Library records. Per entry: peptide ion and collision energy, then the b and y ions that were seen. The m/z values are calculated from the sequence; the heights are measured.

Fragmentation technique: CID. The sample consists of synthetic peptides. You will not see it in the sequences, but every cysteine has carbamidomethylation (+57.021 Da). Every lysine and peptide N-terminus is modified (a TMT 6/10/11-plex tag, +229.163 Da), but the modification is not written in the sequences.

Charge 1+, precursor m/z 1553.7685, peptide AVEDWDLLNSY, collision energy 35
529.318  7% b3
644.345  49% b4
830.425  13% b5
945.452  100% b6
1058.536  66% b7
1171.620  74% b8
1285.663  51% b9
1372.695  33% b10

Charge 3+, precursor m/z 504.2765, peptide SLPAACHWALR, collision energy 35
175.119  13% y1
288.203  9% y2
317.202  6% b1
341.693  38% y5++
359.240  37% y3
421.708  19% y6++
430.286  28% b2
457.227  22% y7++
483.755  32% b7++
492.745  13% y8++
527.339  3% b3
541.272  16% y9++
545.319  100% y4
576.795  22% b8++
597.814  9% y10++
598.376  47% b4
612.313  44% b9++
668.855  13% b10++
669.413  63% b5
682.378  51% y5
829.444  41% b6
842.409  15% y6
913.446  4% y7
966.503  1% b7
984.483  1% y8

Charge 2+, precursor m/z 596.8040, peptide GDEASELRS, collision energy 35
262.151  1% y2
287.192  2% b1
375.235  71% y3
402.219  40% b2
504.278  3% y4
531.261  26% b3
544.283  45% b8++
602.298  9% b4
662.347  20% y6
689.330  17% b5
791.389  38% y7
818.373  100% b6
906.416  2% y8
931.457  13% b7

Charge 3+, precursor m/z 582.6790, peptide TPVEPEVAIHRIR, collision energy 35
175.119  11% y1
288.203  7% y2
291.185  2% y4++
331.218  14% b1
347.727  4% y5++
383.246  5% y6++
428.271  2% b2
432.780  50% y7++
444.304  3% y3
497.301  3% y8++
527.339  10% b3
545.828  100% y9++
610.349  4% y10++
651.866  4% b10++
656.382  55% b4
659.883  1% y11++
694.447  7% y5
708.410  65% y12++
729.917  19% b11++
753.434  2% b5
765.484  7% y6
786.459  31% b12++
864.553  5% y7
882.477  22% b6
981.545  2% b7
1052.583  4% b8
1090.648  1% y9
1165.667  2% b9

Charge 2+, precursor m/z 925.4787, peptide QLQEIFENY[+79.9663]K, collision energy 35
358.229  37% b1
376.276  47% y1
471.313  31% b2
505.233  2% y5++
561.775  3% y6++
599.371  40% b3
619.305  19% y2
626.297  2% y7++
690.326  6% y8++
728.414  85% b4
733.348  57% y3
746.868  10% y9++
841.498  96% b5
862.391  43% y4
988.567  40% b6
1009.459  100% y5
1117.609  53% b7
1122.543  53% y6
1231.652  19% b8
1251.586  16% y7
1379.645  3% y8
1474.682  20% b9
1492.729  33% y9

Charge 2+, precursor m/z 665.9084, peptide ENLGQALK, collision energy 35
359.213  38% b1
376.276  80% y1
473.256  49% b2
489.360  55% y2
560.397  53% y3
586.340  65% b3
643.361  38% b4
688.456  24% y4
745.477  100% y5
771.420  51% b5
842.457  54% b6
858.561  26% y6
955.541  64% b7
972.604  56% y7

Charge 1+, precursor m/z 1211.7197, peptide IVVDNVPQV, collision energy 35
343.198  1% y3
442.266  3% y4
541.391  4% b3
656.418  22% b4
770.404  36% y7
869.473  100% y8
966.582  1% b7
1094.641  5% b8

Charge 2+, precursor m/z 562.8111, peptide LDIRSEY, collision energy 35
182.081  1% y1
343.254  4% b1
364.237  5% b4++
407.753  2% b5++
458.281  100% b2
472.274  15% b6++
554.257  2% y4
571.365  3% b3
667.341  89% y5
782.368  3% y6

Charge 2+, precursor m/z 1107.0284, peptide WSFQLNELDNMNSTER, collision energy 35
405.209  1% y3
416.250  11% b1
492.241  2% y4
503.282  10% b2
604.764  1% y10++
606.284  4% y5
650.350  11% b3
737.325  6% y6
778.409  32% b4
782.357  2% y13++
851.368  100% y7
891.493  20% b5
966.395  14% y8
1005.536  14% b6
1079.479  26% y9
1134.578  20% b7
1208.521  8% y10
1247.662  13% b8
1322.564  18% y11
1362.689  70% b9
1435.648  15% y12
1476.732  5% b10
1563.707  8% y13
1607.773  4% b11
1710.775  6% y14
1721.815  3% b12
1797.807  13% y15
1808.848  1% b13

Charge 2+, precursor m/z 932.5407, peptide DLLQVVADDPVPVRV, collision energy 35
345.197  12% b1
458.281  3% b2
470.309  2% y4
571.365  3% b3
666.430  100% y6
699.424  7% b4
703.904  2% y13++
760.446  1% y14++
781.457  16% y7
798.492  8% b5
874.001  11% b14++
896.484  4% y8
897.561  8% b6
967.521  2% y9
968.598  3% b7
1066.589  3% y10
1083.625  23% b8
1165.658  2% y11
1198.652  66% b9
1293.716  1% y12
1394.773  3% b11
1406.800  2% y13
1519.884  16% y14

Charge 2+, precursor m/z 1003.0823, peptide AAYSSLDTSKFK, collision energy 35
301.207  9% b1
372.244  15% b2
376.276  13% y1
523.344  16% y2
535.308  52% b3
592.358  5% y6++
622.340  15% b4
648.900  6% y7++
692.416  7% y8++
709.372  16% b5
735.932  10% y9++
741.914  14% b10++
815.448  13% b11++
817.464  12% y10++
822.456  13% b6
852.982  19% y11++
880.602  16% y3
937.483  100% b7
967.634  22% y4
1038.531  5% b8
1068.682  96% y5
1125.562  5% b9
1183.709  26% y6
1296.793  10% y7
1383.825  15% y8
1470.857  22% y9
1482.820  10% b10
1629.889  6% b11
1633.920  11% y10
1704.957  8% y11